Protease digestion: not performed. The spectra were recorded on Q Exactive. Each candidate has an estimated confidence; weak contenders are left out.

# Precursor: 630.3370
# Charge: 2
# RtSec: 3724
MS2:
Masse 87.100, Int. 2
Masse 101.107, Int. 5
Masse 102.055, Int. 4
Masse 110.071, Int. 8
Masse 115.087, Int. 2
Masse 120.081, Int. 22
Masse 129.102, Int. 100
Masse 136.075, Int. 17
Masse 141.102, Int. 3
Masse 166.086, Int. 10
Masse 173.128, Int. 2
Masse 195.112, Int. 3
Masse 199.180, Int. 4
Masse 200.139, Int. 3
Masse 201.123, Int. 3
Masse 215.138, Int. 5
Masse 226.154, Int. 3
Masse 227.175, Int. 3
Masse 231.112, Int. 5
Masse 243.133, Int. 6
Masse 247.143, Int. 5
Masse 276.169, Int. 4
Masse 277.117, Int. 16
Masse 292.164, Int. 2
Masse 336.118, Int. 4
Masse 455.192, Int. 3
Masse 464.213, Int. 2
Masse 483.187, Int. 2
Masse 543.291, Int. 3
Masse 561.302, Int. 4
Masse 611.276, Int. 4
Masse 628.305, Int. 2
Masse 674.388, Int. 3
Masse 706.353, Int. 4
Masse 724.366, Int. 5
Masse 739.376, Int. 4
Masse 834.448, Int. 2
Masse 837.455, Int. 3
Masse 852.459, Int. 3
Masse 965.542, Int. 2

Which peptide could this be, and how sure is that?
KYGDFKLLEF (99%)

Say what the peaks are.
101.107 is a1+; 102.055 is imm E; 120.081 is imm F; 136.075 is imm Y; 166.086 is y1+; 277.117 is y2-H2O+; 292.164 is b2+; 336.118 is internal YGD; 464.213 is b4+; 483.187 is internal YGDF; 611.276 is b5+; 739.376 is b6+; 834.448 is b7-H2O+; 852.459 is b7+; 965.542 is b8+

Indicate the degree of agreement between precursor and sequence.
The calculated value is m/z 630.3372, and the resulting error is -0.3 ppm.

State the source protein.
X-ray radiation resistance-associated protein 1 (XRRA1, Q6P2D8), residues 158 to 167.